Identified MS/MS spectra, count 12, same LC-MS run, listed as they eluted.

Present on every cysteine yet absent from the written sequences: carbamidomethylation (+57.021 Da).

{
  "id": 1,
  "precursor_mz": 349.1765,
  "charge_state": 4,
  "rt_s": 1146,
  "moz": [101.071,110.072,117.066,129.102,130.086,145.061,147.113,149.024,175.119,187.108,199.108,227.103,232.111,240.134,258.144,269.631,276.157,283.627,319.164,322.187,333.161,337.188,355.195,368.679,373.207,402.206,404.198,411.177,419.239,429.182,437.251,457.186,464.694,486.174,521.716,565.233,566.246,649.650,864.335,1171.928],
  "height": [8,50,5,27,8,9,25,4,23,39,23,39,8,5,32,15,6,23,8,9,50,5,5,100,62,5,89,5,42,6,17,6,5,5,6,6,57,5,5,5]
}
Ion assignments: 147.113 y1, 276.157 y2, 373.207 y3, 187.108 y3^2, 566.246 b4, 283.627 b4^2, 333.161 b5^2, 368.679 b6^2, 404.198 b7^2, 129.102 y1-18, 130.086 y1-17, 258.144 y2-18, 355.195 y3-18, 411.177 b3-18, 199.108 internal PE-28, 227.103 internal PE, 101.071 imm(Q), 110.072 imm(H)
Hits:
* HYQHVAAVDPEK (almost certain, 99%)
Mods: none; Share of listed intensity explained: 76%; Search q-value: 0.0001

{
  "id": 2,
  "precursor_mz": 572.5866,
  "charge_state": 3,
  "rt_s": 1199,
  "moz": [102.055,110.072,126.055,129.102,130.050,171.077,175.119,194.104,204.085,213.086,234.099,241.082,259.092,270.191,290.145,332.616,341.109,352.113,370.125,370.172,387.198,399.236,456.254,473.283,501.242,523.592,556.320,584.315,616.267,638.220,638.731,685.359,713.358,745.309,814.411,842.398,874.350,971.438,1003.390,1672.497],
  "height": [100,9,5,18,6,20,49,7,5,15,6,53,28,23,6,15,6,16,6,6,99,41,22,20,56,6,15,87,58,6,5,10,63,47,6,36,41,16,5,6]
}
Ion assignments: 175.119 y1, 290.145 y2, 387.198 y3, 194.104 y3^2, 501.242 y4, 616.267 y5, 745.309 y6, 874.350 y7, 1003.390 y8, 270.191 b2, 399.236 b3, 456.254 b4, 584.315 b5, 713.358 b6, 842.398 b7, 971.438 b8, 370.172 y3-17, 556.320 a5, 685.359 a6, 213.086 internal PD, 241.082 internal EE-18, 259.092 internal EE, 102.055 imm(E)
Hits:
* RLEGQEEEEDNPDR (almost certain, 99%)
Mods: none; Share of listed intensity explained: 85%; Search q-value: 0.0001

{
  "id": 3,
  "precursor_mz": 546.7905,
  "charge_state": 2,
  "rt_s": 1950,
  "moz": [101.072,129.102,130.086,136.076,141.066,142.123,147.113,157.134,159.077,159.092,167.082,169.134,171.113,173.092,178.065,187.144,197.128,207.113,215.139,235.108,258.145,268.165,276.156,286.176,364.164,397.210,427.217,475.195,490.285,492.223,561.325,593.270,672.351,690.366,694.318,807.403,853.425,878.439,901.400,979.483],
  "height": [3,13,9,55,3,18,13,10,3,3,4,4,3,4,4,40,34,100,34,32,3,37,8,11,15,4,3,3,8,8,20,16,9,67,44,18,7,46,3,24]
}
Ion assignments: 147.113 y1, 364.164 y3, 492.223 y4, 593.270 y5, 694.318 y6, 807.403 y7, 878.439 y8, 979.483 y9, 215.139 b2, 286.176 b3, 129.102 y1-18, 130.086 y1-17, 475.195 y4-17, 197.128 b2-18, 268.165 b3-18, 187.144 a2, 173.092 internal TA, 101.072 imm(Q)
Hits:
* ITAITTQGCK (almost certain, 99%)
Mods: only the fixed ones; Share of listed intensity explained: 50%; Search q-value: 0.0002

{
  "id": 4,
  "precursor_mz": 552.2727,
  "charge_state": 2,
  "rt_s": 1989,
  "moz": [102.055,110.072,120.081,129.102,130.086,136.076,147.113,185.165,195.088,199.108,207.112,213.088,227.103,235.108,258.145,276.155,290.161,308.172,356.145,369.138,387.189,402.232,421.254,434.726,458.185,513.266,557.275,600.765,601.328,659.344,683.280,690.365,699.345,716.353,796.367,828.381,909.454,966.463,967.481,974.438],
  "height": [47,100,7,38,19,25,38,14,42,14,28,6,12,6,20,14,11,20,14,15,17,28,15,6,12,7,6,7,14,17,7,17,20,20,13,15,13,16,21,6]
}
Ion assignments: 147.113 y1, 276.155 y2, 683.280 y5, 796.367 y6, 909.454 y7, 966.463 y8, 195.088 b2, 308.172 b3, 421.254 b4, 699.345 b6, 828.381 b7, 129.102 y1-18, 130.086 y1-17, 258.145 y2-18, 387.189 y3-18, 290.161 b3-18, 102.055 imm(E), 110.072 imm(H), 136.076 imm(Y)
Hits:
* HGILYDEEK (almost certain, 99%)
Mods: none; Share of listed intensity explained: 64%; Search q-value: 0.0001

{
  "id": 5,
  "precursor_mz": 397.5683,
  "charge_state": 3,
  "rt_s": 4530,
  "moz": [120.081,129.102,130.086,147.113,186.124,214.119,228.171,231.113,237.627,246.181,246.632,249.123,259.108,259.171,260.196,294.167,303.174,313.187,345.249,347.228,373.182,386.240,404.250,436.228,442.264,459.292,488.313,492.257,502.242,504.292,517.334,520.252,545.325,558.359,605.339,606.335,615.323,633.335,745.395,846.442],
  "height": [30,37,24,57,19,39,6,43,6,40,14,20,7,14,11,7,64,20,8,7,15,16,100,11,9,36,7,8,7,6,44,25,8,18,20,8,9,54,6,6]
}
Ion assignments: 147.113 y1, 246.181 y2, 345.249 y3, 459.292 y4, 558.359 y5, 545.325 y9^2, 373.182 b3, 520.252 b4, 633.335 b5, 846.442 b7, 129.102 y1-18, 130.086 y1-17, 228.171 y2-18, 442.264 y4-17, 502.242 b4-18, 615.323 b5-18, 492.257 a4, 605.339 a5, 313.187 internal VNV, 120.081 imm(F)
Hits:
* TDRFLVNVVK (almost certain, 99%)
Mods: none; Share of listed intensity explained: 50%; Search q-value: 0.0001

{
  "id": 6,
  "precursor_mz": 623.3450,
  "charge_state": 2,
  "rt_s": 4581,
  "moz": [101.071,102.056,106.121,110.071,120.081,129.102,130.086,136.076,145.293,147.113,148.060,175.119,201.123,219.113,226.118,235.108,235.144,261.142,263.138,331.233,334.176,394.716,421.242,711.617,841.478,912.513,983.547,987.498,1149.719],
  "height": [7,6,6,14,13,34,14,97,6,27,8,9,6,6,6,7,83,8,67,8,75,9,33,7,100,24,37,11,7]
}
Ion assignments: 147.113 y1, 841.478 y7, 421.242 y7^2, 912.513 y8, 983.547 y9, 263.138 b2, 334.176 b3, 129.102 y1-18, 130.086 y1-17, 235.144 a2, 226.118 internal PQ, 235.108 internal YA, 101.071 imm(Q), 102.056 imm(E), 136.076 imm(Y)
Hits:
* VYAAPQLQVEK (highly likely, 90%)
Mods: none; Share of listed intensity explained: 84%; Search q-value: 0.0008

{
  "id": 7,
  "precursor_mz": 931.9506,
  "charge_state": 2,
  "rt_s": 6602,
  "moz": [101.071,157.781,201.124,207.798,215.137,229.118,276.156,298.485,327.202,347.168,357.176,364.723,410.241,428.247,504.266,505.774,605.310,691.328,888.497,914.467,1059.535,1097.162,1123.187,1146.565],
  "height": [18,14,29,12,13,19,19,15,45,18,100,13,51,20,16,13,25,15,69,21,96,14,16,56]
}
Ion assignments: 347.168 y3, 691.328 y7, 1059.535 y11, 1146.565 y12, 229.118 b2, 357.176 b3, 201.124 a2, 101.071 imm(Q)
Hits:
* DIQMTQSPSALSASVGDR (highly likely, 90%)
Mods: none; Share of listed intensity explained: 48%; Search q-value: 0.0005

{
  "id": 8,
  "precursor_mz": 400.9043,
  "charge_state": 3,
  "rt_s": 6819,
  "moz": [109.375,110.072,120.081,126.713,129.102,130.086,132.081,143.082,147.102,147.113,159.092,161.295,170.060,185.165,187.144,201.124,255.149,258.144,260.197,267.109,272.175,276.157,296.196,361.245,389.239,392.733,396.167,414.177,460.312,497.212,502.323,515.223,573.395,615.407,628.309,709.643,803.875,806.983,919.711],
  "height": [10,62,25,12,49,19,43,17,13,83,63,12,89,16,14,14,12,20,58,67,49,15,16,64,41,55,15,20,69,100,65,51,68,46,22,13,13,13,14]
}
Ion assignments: 147.113 y1, 260.197 y2, 361.245 y3, 460.312 y4, 573.395 y5, 267.109 b2, 414.177 b3, 515.223 b4, 628.309 b5, 129.102 y1-18, 130.086 y1-17, 396.167 b3-18, 497.212 b4-18, 201.124 internal VT, 110.072 imm(H), 120.081 imm(F)
Hits:
* HEFTILVTLK (almost certain, 99%)
Mods: none; Share of listed intensity explained: 54%; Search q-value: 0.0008

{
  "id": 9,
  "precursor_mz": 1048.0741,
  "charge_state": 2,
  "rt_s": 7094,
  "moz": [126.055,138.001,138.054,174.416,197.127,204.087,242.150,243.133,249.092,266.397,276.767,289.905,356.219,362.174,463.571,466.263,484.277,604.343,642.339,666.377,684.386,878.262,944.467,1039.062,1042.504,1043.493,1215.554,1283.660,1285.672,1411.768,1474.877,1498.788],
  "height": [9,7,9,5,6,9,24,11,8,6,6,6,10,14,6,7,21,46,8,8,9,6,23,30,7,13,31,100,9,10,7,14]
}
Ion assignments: 604.343 y6, 944.467 y9, 1283.660 y12, 642.339 y12^2, 1411.768 y13, 1498.788 y14, 243.133 b2, 356.219 b3, 484.277 b4, 684.386 b6, 466.263 b4-18, 666.377 b6-18, 1039.062 p-18^2, 242.150 internal LQ
Hits:
* ELLQLSKPELPQDGTGTLR (highly likely, 90%)
Mods: none; Share of listed intensity explained: 66%; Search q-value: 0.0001

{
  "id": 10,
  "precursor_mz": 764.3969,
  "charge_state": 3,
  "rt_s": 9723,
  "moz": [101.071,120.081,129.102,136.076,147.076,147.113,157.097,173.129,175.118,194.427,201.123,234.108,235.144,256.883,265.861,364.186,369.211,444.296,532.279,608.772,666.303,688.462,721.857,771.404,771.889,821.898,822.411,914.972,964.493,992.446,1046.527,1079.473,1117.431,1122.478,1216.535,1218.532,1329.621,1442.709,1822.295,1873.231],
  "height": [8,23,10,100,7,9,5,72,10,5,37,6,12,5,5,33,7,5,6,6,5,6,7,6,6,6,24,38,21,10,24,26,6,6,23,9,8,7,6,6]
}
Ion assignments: 175.118 y1, 992.446 y9, 1079.473 y10, 1216.535 y11, 608.772 y11^2, 1329.621 y12, 1442.709 y13, 721.857 y13^2, 914.972 y17^2, 964.493 y18^2, 201.123 b2, 364.186 b3, 532.279 b5-18, 173.129 a2, 101.071 imm(Q), 136.076 imm(Y)
Hits:
* SLYVSVTVILHSGSDMVQAER (almost certain, 99%)
Mods: none; Share of listed intensity explained: 66%; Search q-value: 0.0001

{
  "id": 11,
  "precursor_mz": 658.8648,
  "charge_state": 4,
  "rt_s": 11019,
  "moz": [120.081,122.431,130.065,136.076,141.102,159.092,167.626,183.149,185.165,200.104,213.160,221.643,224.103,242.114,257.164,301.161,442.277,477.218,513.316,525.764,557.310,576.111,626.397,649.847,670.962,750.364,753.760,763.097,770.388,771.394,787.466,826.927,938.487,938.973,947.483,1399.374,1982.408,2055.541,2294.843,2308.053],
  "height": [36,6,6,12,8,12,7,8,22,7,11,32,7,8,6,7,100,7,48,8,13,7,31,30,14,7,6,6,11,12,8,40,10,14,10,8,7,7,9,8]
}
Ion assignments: 442.277 y4, 221.643 y4^2, 513.316 y5, 257.164 y5^2, 626.397 y6, 770.388 b13^2, 826.927 b14^2, 947.483 b17^2, 938.487 b17-18^2, 938.973 b17-17^2, 224.103 internal PGS-18, 242.114 internal PGS, 120.081 imm(F), 159.092 imm(W)
Hits:
* AFWLDVSHNRLEALPGSLLAPLGR (highly likely, 90%)
Mods: none; Share of listed intensity explained: 59%; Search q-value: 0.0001

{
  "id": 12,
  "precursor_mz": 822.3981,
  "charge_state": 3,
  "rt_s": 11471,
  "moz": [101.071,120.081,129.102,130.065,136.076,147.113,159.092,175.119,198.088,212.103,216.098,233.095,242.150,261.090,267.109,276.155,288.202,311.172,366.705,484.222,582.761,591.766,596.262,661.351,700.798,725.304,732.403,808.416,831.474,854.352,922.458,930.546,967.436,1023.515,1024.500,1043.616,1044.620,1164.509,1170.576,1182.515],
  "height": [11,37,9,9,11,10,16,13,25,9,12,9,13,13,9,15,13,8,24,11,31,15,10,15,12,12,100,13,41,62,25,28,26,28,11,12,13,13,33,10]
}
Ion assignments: 147.113 y1, 276.155 y2, 661.351 y6, 808.416 y7, 922.458 y8, 1023.515 y9, 1170.576 y10, 267.109 b2, 596.262 b5, 725.304 b6, 854.352 b7, 967.436 b8, 484.222 b8^2, 1182.515 b10, 591.766 b10^2, 129.102 y1-18, 1164.509 b10-18, 582.761 b10-18^2, 198.088 internal QS-18, 216.098 internal QS, 242.150 internal LQ, 101.071 imm(Q), 120.081 imm(F)
Hits:
* HELTDEELQSLFTNFTNAVEK (almost certain, 99%)
Mods: none; Share of listed intensity explained: 56%; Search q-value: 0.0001

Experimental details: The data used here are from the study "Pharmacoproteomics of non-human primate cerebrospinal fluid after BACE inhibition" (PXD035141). Taxonomy: Macaca mulatta. Pharmacoproteomics of rhesus macaque cerebrospinal fluid after a single oral dose of the BACE inhibitor MBI-4 or vehicle, to find in vivo BACE1 substrates. CSF was sampled before dosing and at 12 and 24 h after dosing, with three animals per dose level. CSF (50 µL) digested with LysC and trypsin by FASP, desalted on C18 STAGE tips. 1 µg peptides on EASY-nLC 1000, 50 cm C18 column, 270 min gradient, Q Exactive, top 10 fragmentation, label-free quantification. Proteolytic enzyme: trypsin. Instrument: Q Exactive (fragmentation by HCD).